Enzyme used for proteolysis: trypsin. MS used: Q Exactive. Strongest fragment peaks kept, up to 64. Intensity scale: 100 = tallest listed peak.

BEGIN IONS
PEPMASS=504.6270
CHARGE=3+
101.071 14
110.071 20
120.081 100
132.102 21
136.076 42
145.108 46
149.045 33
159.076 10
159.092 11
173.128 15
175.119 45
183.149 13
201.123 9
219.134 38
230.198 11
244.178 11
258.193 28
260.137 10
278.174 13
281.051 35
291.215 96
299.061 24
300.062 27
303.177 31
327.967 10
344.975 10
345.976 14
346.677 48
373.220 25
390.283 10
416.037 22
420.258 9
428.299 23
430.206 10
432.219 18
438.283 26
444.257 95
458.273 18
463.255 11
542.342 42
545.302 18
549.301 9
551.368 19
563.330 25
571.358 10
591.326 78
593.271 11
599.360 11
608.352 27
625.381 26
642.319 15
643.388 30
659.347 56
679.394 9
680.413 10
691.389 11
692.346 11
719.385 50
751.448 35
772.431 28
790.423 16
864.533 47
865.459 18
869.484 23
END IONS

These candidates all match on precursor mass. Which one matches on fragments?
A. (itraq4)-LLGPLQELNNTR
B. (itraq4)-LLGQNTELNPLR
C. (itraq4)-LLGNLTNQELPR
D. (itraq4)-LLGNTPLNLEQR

(itraq4)-LLGNTPLNLEQR, option D. Ion types: b and y; matched: 3 for A, 3 for B, 4 for C and 11 for D.

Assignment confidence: 0.99
Ions assigned:
175.119  y1
303.177  y2
432.219  y3
545.302  y4
659.347  y5
772.431  y6
869.484  y7
258.193  b1
428.299  b3
542.342  b4
643.388  b5
642.319  y5-NH3
625.381  b5-H2O
230.198  a1
101.071  Q immonium
145.108  whole tag